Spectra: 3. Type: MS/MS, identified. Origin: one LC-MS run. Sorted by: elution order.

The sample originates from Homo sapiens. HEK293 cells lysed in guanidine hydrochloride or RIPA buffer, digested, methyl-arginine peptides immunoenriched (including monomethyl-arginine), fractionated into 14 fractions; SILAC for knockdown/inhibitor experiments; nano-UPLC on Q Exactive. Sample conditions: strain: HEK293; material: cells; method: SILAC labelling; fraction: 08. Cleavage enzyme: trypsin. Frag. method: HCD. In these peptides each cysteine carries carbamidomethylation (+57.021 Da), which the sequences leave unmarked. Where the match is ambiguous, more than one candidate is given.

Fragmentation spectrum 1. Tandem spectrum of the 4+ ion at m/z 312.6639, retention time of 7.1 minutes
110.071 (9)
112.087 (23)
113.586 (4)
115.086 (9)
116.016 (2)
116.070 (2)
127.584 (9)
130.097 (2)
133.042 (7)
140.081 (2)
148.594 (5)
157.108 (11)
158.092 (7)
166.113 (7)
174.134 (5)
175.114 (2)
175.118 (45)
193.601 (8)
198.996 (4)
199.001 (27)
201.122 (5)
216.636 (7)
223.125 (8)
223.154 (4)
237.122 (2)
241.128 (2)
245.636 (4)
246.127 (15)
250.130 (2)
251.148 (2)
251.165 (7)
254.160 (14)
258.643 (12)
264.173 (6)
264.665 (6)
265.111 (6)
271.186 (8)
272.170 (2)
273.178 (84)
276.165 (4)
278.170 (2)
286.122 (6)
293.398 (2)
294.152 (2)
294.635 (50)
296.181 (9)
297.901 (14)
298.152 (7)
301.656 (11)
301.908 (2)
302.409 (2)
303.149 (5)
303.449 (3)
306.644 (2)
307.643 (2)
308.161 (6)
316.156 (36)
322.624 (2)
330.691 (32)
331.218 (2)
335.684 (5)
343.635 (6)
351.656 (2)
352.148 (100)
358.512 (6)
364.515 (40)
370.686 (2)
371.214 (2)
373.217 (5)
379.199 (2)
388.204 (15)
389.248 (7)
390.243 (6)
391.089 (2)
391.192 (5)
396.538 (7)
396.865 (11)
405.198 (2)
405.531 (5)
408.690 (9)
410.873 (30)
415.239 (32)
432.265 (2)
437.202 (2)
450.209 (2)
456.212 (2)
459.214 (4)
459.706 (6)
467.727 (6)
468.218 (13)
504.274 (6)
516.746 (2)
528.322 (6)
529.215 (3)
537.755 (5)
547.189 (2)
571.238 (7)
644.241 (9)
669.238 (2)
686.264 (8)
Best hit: RRCDDLTRR (99%)
Backbone bonds with an ion: 8 of 8 | Organism: Homo sapiens
Identified fragments: [(175.118, "y1"), (331.218, "y2"), (166.113, "y2^2"), (432.265, "y3"), (216.636, "y3^2"), (273.178, "y4^2"), (330.691, "y5^2"), (388.204, "y6^2"), (468.218, "y7^2"), (364.515, "y8^3"), (157.108, "b2^2"), (237.122, "b3^2"), (294.635, "b4^2"), (352.148, "b5^2"), (408.690, "b6^2"), (459.214, "b7^2"), (358.512, "b8^3"), (158.092, "y1-NH3"), (415.239, "y3-NH3"), (528.322, "y4-NH3"), (264.173, "y4-H2O^2"), (264.665, "y4-NH3^2"), (379.199, "y6-H2O^2"), (459.706, "y7-NH3^2"), (537.755, "y8-NH3^2"), (296.181, "b2-NH3"), (148.594, "b2-NH3^2"), (456.212, "b3-NH3"), (571.238, "b4-NH3"), (286.122, "b4-NH3^2"), (686.264, "b5-NH3"), (343.635, "b5-NH3^2"), (450.209, "b7-H2O^2"), (308.161, "precursor-H2O^4"), (391.089, "CDD internal"), (547.189, "RCDD internal"), (112.087, "Imm-R-NH3"), (133.042, "Imm-C(cam)")]

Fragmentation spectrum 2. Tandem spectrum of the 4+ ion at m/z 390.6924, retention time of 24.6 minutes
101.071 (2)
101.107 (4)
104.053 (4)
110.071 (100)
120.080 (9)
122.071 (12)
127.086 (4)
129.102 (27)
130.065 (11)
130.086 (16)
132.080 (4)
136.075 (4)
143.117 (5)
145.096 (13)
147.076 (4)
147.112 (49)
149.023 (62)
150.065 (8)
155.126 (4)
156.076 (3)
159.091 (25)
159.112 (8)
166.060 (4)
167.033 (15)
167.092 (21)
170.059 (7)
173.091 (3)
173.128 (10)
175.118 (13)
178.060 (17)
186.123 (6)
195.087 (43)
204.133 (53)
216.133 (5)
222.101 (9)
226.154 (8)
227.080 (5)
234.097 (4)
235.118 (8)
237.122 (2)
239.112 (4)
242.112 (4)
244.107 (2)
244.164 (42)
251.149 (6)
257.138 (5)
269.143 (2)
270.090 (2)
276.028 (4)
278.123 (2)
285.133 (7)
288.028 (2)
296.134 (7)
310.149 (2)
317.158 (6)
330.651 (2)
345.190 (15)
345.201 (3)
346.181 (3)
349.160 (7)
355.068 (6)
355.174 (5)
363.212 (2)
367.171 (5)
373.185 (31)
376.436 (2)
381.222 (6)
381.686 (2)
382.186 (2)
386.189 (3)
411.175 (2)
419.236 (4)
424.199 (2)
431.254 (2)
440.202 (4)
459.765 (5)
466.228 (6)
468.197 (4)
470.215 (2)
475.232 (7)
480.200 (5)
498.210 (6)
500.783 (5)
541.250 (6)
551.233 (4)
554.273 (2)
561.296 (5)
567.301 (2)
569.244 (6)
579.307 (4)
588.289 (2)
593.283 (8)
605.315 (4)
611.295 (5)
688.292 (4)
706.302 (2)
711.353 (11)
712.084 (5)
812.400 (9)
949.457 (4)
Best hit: GHTAMLHTGSWHPK (99%)
Backbone bonds with an ion: 12 of 13 | Organism: Homo sapiens
Identified fragments: [(147.112, "y1"), (244.164, "y2"), (381.222, "y3"), (567.301, "y4"), (711.353, "y6"), (812.400, "y7"), (949.457, "y8"), (475.232, "y8^2"), (317.158, "y8^3"), (376.436, "y13^4"), (195.087, "b2"), (296.134, "b3"), (367.171, "b4"), (498.210, "b5"), (611.295, "b6"), (129.102, "y1-H2O"), (130.086, "y1-NH3"), (226.154, "y2-H2O"), (363.212, "y3-H2O"), (466.228, "y8-H2O^2"), (588.289, "y10-H2O^2"), (278.123, "b3-H2O"), (349.160, "b4-H2O"), (480.200, "b5-H2O"), (593.283, "b6-H2O"), (167.092, "a2"), (470.215, "a5"), (386.189, "precursor-H2O^4"), (145.096, "TA-CO internal"), (173.091, "TA internal"), (235.118, "HP internal"), (239.112, "HT internal"), (251.149, "LH internal"), (310.149, "HTA internal"), (382.186, "MLH internal"), (411.175, "SWH internal"), (468.197, "GSWH internal"), (101.107, "Imm-K"), (104.053, "Imm-M"), (110.071, "Imm-H"), (159.091, "Imm-W")]

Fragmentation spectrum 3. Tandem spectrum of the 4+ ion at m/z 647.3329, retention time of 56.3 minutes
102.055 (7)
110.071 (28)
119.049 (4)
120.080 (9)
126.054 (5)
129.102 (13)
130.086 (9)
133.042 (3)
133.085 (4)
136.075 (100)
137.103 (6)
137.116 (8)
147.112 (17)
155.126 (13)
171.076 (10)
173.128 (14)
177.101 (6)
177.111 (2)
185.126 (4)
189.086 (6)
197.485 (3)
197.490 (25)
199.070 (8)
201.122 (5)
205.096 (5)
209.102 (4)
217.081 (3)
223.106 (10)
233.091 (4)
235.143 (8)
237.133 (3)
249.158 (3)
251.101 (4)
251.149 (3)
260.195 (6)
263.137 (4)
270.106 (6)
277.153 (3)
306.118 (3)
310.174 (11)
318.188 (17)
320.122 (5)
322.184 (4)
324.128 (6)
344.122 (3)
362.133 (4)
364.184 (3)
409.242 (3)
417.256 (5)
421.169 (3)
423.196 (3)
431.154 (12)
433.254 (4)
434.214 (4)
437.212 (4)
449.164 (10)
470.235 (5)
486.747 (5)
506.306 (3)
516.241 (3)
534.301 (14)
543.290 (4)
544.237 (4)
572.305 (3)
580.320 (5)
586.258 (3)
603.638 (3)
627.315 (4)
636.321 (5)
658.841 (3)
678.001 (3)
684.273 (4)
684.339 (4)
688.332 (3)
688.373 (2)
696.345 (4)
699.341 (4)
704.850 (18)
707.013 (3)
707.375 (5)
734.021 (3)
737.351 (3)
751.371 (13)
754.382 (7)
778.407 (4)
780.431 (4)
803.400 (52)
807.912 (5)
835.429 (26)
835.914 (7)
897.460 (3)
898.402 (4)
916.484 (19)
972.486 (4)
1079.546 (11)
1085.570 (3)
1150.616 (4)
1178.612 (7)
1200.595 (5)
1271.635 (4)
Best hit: RYLTPGDIYVHADLHGATSCVIK (99%)
Backbone bonds with an ion: 16 of 22 | Organism: Homo sapiens
Identified fragments: [(147.112, "y1"), (260.195, "y2"), (707.375, "y6"), (778.407, "y7"), (835.429, "y8"), (972.486, "y9"), (486.747, "y9^2"), (1085.570, "y10"), (543.290, "y10^2"), (1200.595, "y11"), (1271.635, "y12"), (636.321, "y12^2"), (704.850, "y13^2"), (470.235, "y13^3"), (754.382, "y14^2"), (835.914, "y15^2"), (433.254, "b3"), (534.301, "b4"), (688.373, "b6"), (803.400, "b7"), (916.484, "b8"), (1079.546, "b9"), (1178.612, "b10"), (751.371, "b13^2"), (807.912, "b14^2"), (603.638, "b16^3"), (627.315, "b17^3"), (129.102, "y1-H2O"), (130.086, "y1-NH3"), (506.306, "a4"), (1150.616, "a10"), (171.076, "TS-H2O internal"), (189.086, "TS internal"), (209.102, "HA internal"), (235.143, "YV-CO internal"), (237.133, "VH internal"), (249.158, "YL-CO internal"), (251.149, "LH internal"), (263.137, "YV internal"), (270.106, "PGD internal"), (277.153, "YL internal"), (324.128, "HAD internal"), (423.196, "VHAD internal"), (437.212, "HADL internal"), (110.071, "Imm-H"), (133.042, "Imm-C(cam)"), (136.075, "Imm-Y")]